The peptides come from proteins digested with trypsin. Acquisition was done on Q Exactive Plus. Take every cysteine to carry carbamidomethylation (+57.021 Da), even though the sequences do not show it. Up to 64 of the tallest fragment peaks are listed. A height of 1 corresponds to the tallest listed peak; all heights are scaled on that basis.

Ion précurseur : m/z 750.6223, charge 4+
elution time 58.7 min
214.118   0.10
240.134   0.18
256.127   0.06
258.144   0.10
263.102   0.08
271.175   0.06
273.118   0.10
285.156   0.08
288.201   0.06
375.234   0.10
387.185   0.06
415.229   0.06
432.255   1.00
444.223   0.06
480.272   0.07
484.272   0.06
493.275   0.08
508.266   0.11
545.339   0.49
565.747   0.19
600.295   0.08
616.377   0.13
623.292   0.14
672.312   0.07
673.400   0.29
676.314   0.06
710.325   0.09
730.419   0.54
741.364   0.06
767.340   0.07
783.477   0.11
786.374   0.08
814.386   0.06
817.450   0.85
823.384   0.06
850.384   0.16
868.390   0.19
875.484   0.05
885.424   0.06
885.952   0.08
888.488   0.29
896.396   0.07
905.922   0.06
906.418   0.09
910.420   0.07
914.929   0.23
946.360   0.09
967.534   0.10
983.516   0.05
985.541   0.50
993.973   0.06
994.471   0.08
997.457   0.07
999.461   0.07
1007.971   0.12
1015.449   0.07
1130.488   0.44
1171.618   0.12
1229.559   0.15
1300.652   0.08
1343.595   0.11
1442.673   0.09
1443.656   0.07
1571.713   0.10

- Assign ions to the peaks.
  288.20 is y(2); 375.23 is y(3); 432.26 is y(4); 545.34 is y(5); 616.38 is y(6); 673.40 is y(7); 730.42 is y(8); 817.45 is y(9); 888.49 is y(10); 985.54 is y(11); 493.28 is y(11)²⁺; 1171.62 is y(12); 1300.65 is y(13); 885.95 is y(17)²⁺; 508.27 is b(4); 623.29 is b(5); 710.33 is b(6); 767.34 is b(7); 868.39 is b(8); 1015.45 is b(9); 1130.49 is b(10); 565.75 is b(10)²⁺; 1229.56 is b(11); 1343.60 is b(12); 672.31 is b(12)²⁺; 1442.67 is b(13); 1571.71 is b(14); 914.93 is b(16)²⁺; 1007.97 is b(17)²⁺; 271.18 is y(2)-NH3; 415.23 is y(4)-NH3; 967.53 is y(11)-H2O; 484.27 is y(11)-H2O²⁺; 850.38 is b(8)-H2O; 997.46 is b(9)-H2O; 905.92 is b(16)-H2O²⁺; 906.42 is b(16)-NH3²⁺; 999.46 is b(17)-NH3²⁺; 480.27 is a(4); 214.12 is int VN; 240.13 is int EK-H2O; 256.13 is int PAS; 258.14 is int EK; 263.10 is int FD; 273.12 is int ASGG; 387.19 is int EKE; 444.22 is int KEW

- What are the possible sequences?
  LAWHDSGTFDVNVEKEWPASGGAIGSIR (confident, 99%)

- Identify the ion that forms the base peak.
  At m/z 432.255: y(4), corresponding to the last 4 residues (GSIR), charge 1+.